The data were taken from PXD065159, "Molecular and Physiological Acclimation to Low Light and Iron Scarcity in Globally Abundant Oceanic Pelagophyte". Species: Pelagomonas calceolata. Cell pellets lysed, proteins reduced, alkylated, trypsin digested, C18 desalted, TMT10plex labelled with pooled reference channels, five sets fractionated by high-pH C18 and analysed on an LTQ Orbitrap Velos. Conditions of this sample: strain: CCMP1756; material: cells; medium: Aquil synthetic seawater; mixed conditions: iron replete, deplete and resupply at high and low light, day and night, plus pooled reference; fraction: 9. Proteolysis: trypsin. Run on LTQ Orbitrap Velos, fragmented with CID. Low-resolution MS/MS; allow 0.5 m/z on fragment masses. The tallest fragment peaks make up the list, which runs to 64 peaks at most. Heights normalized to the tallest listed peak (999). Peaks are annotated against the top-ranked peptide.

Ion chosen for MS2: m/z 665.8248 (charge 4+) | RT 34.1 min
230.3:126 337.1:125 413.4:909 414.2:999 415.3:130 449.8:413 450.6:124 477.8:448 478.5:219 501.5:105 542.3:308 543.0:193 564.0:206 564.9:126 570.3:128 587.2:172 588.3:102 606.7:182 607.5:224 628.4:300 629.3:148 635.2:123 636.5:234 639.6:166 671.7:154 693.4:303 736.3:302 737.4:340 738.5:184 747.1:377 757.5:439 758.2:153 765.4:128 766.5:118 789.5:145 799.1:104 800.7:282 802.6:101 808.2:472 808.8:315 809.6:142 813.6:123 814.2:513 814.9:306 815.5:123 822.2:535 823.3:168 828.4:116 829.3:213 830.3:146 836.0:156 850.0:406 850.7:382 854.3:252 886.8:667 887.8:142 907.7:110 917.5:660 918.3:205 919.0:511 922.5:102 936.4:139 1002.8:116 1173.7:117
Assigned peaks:
501.5	y4+
413.4	y7++ +APR
477.8	y8++ +E
542.3	y9++ +E
606.7	y10++ +E
671.7	y11++ +E
800.7	y13++ +EE
850.0	y14++ +V
907.7	y15++ +D
789.5	b12++
854.3	b13++ +E
918.3	b14++ +E
1002.8	b16++ +AP
736.3	y12++ or y6-H2O+
936.4	y16++ or y8-H2O+
Proposed sequence: [TMT6plex]-EAGM[Oxidation]RGDVEEEEEEAPRVVQR
Estimated probability: 99%
Not ruled out: none close
PTMs: a TMT 6/10/11-plex tag on the N-terminus and oxidation on M4 | Elemental formula: C105[13C]4H179N32[15N]O42S | Calculated monoisotopic mass: 2659.2711 Da | Precursor mass error: -0.4 ppm | Matched intensity: 25% | Backbone bonds with an ion: 10 of 20 | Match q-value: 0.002 | Observed mass: 2659.270 Da | Stretches of unproven order: E1-G6, A15-P16, V18-R21